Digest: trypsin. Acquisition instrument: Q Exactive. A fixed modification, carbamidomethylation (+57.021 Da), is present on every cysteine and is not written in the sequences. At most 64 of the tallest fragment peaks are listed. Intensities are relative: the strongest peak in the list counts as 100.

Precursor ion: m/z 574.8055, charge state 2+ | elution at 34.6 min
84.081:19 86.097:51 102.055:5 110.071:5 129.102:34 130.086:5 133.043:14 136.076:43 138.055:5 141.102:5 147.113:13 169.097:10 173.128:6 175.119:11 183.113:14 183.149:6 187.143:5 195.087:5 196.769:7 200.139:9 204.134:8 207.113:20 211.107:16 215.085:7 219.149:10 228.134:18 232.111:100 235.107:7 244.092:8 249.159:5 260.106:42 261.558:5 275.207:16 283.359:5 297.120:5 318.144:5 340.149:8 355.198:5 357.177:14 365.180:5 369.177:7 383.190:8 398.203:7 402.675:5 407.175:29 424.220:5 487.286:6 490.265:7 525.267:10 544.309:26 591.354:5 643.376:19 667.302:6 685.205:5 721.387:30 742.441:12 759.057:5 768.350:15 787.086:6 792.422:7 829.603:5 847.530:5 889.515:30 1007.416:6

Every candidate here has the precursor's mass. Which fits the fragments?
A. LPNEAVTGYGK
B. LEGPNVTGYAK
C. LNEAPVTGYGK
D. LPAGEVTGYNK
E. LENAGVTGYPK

C.

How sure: 90%
Identified fragments: {"84.081": "K-NH3 immonium", "86.097": "L/I immonium", "102.055": "E immonium", "129.102": "y1-H2O", "130.086": "y1-NH3", "136.076": "Y immonium", "147.113": "y1", "200.139": "a2", "204.134": "y2", "211.107": "b2-NH3", "228.134": "b2", "340.149": "b3-NH3", "355.198": "PVTG internal", "357.177": "b3", "424.220": "y4", "525.267": "b5", "721.387": "y7", "792.422": "y8"}
Further peaks fit a co-eluting peptide: CVFVVGPDKK (2+), giving b2 260.106, y2 275.207, b3 407.175, y4 487.286, y5 544.309, y6 643.376, y7 742.441, y8 889.515